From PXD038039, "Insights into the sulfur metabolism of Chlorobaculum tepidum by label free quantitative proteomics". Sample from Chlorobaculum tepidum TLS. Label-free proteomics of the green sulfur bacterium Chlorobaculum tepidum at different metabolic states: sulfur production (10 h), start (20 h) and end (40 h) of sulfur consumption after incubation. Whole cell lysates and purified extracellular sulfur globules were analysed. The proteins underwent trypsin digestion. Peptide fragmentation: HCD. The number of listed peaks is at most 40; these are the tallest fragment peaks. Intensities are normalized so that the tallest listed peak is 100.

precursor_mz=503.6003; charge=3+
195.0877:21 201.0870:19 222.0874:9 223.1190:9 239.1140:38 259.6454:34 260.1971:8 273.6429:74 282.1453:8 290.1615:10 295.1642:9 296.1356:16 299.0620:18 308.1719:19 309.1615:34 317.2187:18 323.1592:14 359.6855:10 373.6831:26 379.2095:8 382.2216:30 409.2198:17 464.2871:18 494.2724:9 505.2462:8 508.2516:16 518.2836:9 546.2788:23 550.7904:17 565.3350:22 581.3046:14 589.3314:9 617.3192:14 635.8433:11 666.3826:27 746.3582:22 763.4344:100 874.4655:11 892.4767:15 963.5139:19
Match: THGIHAEPTTFGLK (99%)
Precursor mass error: +0.5 ppm
Share of listed intensity explained: 78%
Cleavages seen: 11 of 13
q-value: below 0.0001
Protein: Adenylosuccinate lyase (purB, Q8KDQ6)
Position in protein: 140-153
Species: Chlorobaculum tepidum
Measured neutral mass: 1507.779 Da
Residues the ladder does not order: T1-H2, L13-K14
What each peak is:
m/z 195.09: int(HG)
m/z 201.09: int(AE)
m/z 239.11: b2
m/z 260.20: y2
m/z 273.64: b5++
m/z 296.14: b3
m/z 308.17: int(HGI)
m/z 309.16: b6++
m/z 317.22: y3
m/z 373.68: b7++
m/z 379.21: int(GIHA)
m/z 382.22: y7++
m/z 409.22: b4
m/z 464.29: y4
m/z 518.28: a5
m/z 546.28: b5
m/z 550.79: y10++
m/z 565.34: y5
m/z 617.32: b6
m/z 635.84: y12++
m/z 666.38: y6
m/z 746.36: b7
m/z 763.43: y7
m/z 874.47: y8-H2O
m/z 892.48: y8
m/z 963.51: y9